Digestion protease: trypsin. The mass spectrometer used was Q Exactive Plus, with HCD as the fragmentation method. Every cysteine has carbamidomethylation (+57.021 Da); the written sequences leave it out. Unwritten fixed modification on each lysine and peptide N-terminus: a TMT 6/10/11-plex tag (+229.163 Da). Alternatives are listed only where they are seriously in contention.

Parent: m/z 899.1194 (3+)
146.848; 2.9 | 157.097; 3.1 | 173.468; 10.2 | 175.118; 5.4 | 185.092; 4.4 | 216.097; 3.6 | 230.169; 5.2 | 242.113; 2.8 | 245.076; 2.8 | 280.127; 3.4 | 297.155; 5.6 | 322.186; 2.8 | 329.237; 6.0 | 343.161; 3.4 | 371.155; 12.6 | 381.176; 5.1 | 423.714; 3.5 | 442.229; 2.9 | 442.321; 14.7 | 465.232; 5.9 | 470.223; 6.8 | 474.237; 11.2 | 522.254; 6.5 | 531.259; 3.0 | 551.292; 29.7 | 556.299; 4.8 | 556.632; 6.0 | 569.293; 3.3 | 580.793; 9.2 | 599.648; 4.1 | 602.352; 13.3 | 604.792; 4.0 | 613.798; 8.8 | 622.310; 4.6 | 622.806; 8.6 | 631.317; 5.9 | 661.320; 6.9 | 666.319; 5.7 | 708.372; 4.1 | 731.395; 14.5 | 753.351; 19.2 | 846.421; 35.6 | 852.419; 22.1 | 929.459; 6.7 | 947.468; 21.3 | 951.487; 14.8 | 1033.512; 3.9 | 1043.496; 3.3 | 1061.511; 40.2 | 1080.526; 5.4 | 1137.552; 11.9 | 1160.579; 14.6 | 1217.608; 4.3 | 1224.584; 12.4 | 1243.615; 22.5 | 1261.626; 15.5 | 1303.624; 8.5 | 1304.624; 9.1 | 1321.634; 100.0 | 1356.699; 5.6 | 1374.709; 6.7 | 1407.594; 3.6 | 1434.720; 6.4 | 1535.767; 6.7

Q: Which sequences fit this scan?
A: VLCEDTNVTLPSGEVVSN[Deamidated]GTAFR
Match probability: 99%

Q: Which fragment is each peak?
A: int. PS-CO = 157.097, y1 = 175.118, int. PS = 185.092, int. TN = 216.097, tag ion = 230.169, int. PSG = 242.113, int. ED = 245.076, y2 = 322.186, b1 = 329.237, int. PSGE = 371.155, b2 = 442.321, int. PSGEV = 470.223, y5 = 551.292, int. PSGEVV = 569.293, b3 = 602.352, y13²⁺ = 661.320, y6 = 666.319, b4 = 731.395, y7 = 753.351, b5 = 846.421, y8 = 852.419, b6-H2O = 929.459, b6 = 947.468, y9 = 951.487, a7 = 1033.512, b7-H2O = 1043.496, b7 = 1061.511, y10 = 1080.526, y11 = 1137.552, b8 = 1160.579, y12 = 1224.584, b9-H2O = 1243.615, b9 = 1261.626, y13-H2O = 1303.624, y13-H2O iso1 = 1304.624, y13 = 1321.634, b10-H2O = 1356.699, b10 = 1374.709, y14 = 1434.720, y15 = 1535.767

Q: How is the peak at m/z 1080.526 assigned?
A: The m/z 1080.526 peak is y10, meaning the last 10 residues (EVVSNGTAFR), charge 1+.

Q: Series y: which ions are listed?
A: y1, y2, y5, y6, y7, y8, y9, y10, y11, y12, y13, y14 and y15.

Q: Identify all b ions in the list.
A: b1, b2, b3, b4, b5, b6, b7, b8, b9 and b10.